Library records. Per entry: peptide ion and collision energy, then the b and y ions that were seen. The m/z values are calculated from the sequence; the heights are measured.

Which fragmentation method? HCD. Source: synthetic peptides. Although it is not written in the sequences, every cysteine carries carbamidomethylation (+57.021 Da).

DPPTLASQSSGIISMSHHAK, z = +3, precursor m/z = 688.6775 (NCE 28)
147.113 13 y1
213.087 25 b2
310.140 5 b3
355.209 3 y3
411.187 4 b4
455.732 6 y8(2+)
524.271 4 b5
579.300 11 y5
595.309 5 b6
682.341 5 b7
735.362 18 y14(2+)
770.880 35 y15(2+)
797.372 25 y7
827.422 14 y16(2+)
877.946 21 y17(2+)
910.456 21 y8
926.473 100 y18(2+)

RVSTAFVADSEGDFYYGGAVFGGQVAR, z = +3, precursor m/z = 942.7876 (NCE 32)
175.119 35 y1
246.156 14 y2
345.224 9 y3
381.219 6 b7(2+)
473.283 6 y4
515.294 16 b5
517.767 5 b10(2+)
530.305 18 y5
582.288 5 b11(2+)
587.326 65 y6
662.362 26 b6
734.394 100 y7
761.430 53 b7
832.468 33 b8
833.463 59 y8
904.500 15 y9
947.495 36 b9
961.521 35 y10
1018.543 93 y11
1034.526 7 b10
1163.569 11 b11
1181.606 55 y12
1335.618 43 b13
1335.627 43 y26(2+)
1344.670 19 y13
1482.686 15 b14
1645.749 12 b15

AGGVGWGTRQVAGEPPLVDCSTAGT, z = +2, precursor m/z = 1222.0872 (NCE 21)
349.172 1 y4
436.204 1 y5
528.257 3 b6
585.278 1 b7
596.234 5 y6
686.326 1 b8
711.261 14 y7
810.330 7 y8
817.426 1 b17(2+)
842.427 2 b9
866.960 2 b18(2+)
923.414 2 y9
958.463 1 y19(2+)
970.485 2 b10
1004.489 3 b20(2+)
1020.467 4 y10
1048.005 4 b21(2+)
1051.502 1 y20(2+)
1069.554 14 b11
1080.013 4 y21(2+)
1098.529 6 b22(2+)
1117.519 100 y11
1134.047 17 b23(2+)
1140.591 17 b12
1158.058 2 y23(2+)
1162.558 9 b24(2+)
1186.569 1 y24(2+)
1197.612 4 b13
1246.562 2 y12
1303.583 10 y13
1326.655 91 b14
1374.621 6 y14
1423.708 2 b15
1473.689 1 y15
1601.748 1 y16
1633.844 5 b17
1732.913 8 b18
1757.849 1 y17
1847.940 2 b19
1915.918 2 y19

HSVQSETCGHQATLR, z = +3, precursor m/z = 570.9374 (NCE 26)
175.119 16 y1
225.098 46 b2
324.167 6 b3
363.206 7 y6(2+)
389.251 5 y3
460.288 17 y4
471.732 5 y8(2+)
522.256 23 y9(2+)
539.257 5 b5
562.233 52 b10(2+)
588.346 34 y5
626.262 16 b11(2+)
630.294 26 y11(2+)
661.781 7 b12(2+)
668.300 5 b6
694.323 29 y12(2+)
712.305 6 b13(2+)
743.857 78 y13(2+)
769.348 7 b7
782.427 7 y7
787.373 100 y14(2+)
986.400 6 b9
1043.505 7 y9